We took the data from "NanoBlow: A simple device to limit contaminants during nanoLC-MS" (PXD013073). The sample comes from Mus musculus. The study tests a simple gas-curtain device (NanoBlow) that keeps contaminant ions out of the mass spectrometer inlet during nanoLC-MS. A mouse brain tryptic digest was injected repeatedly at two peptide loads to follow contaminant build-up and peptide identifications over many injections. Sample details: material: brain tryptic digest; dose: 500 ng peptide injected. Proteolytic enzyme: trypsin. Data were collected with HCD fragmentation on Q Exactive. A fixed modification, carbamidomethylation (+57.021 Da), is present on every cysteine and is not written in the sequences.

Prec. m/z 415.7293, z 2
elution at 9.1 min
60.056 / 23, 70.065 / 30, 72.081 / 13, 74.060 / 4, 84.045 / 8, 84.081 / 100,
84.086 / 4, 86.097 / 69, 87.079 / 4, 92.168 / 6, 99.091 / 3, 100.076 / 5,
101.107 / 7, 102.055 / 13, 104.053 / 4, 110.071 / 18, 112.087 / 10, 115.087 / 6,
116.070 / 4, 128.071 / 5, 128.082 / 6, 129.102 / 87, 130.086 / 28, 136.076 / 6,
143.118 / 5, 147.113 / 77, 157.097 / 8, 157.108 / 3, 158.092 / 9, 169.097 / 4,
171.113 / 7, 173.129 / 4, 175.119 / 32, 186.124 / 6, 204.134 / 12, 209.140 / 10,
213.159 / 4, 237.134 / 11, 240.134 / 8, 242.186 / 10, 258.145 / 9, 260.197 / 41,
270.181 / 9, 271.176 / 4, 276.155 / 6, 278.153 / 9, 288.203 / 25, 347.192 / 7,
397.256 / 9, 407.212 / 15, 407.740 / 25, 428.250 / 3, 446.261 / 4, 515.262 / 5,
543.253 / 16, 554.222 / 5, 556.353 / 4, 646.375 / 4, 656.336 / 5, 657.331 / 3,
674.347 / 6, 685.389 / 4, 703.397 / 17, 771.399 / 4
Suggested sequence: RSSPDLR
ID confidence: 0.60
Peak annotations: 70.065: imm P, 86.097: imm L/I, 112.087: imm R-17, 157.108: y1-18, 158.092: y1-17, 175.119: y1, 271.176: y2-17, 288.203: y2, 407.212: precursor-17^2+, 543.253: b5, 656.336: b6, 674.347: y6